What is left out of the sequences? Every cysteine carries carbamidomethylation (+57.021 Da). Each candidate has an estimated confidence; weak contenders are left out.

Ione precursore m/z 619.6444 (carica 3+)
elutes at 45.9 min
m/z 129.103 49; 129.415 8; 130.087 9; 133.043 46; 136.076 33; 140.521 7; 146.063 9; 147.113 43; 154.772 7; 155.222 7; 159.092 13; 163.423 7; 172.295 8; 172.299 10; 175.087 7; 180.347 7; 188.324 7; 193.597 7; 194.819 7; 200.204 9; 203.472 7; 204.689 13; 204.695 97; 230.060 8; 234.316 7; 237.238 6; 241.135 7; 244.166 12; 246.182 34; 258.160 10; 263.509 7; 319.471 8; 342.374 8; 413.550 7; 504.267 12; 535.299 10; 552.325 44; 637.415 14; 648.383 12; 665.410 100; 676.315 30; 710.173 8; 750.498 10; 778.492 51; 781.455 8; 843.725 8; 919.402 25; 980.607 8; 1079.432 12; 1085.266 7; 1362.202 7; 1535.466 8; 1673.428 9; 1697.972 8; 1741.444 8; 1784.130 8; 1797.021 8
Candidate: QGRPIIICNEGDEEVK, probability 99%
Molecular formula: C77H129N23O28S
Precursor mass error: +0.8 ppm
Share of listed intensity explained: 53%
Bonds covered: 8 of 15
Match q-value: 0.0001
Neutral mass: 1855.911 Da
Assignments:
m/z 129.103 49 y1-H2O; 129.415 8 ?; 130.087 9 y1-NH3; 133.043 46 immonium C(cam); 136.076 33 ?; 140.521 7 ?; 146.063 9 ?; 147.113 43 y1; 154.772 7 ?; 155.222 7 ?; 159.092 13 ?; 163.423 7 ?; 172.295 8 ?; 172.299 10 ?; 175.087 7 ?; 180.347 7 ?; 188.324 7 ?; 193.597 7 ?; 194.819 7 ?; 200.204 9 ?; 203.472 7 ?; 204.689 13 ?; 204.695 97 ?; 230.060 8 ?; 234.316 7 ?; 237.238 6 ?; 241.135 7 ?; 244.166 12 ?; 246.182 34 y2; 258.160 10 ?; 263.509 7 ?; 319.471 8 ?; 342.374 8 ?; 413.550 7 ?; 504.267 12 y4; 535.299 10 b5-NH3; 552.325 44 b5; 637.415 14 a6; 648.383 12 b6-NH3; 665.410 100 b6; 676.315 30 y6; 710.173 8 ?; 750.498 10 a7; 778.492 51 b7; 781.455 8 ?; 843.725 8 ?; 919.402 25 y8; 980.607 8 ?; 1079.432 12 y9; 1085.266 7 ?; 1362.202 7 ?; 1535.466 8 ?; 1673.428 9 ?; 1697.972 8 ?; 1741.444 8 ?; 1784.130 8 ?; 1797.021 8 ?

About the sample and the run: Cleaved with trypsin. Spectrometer: Q Exactive.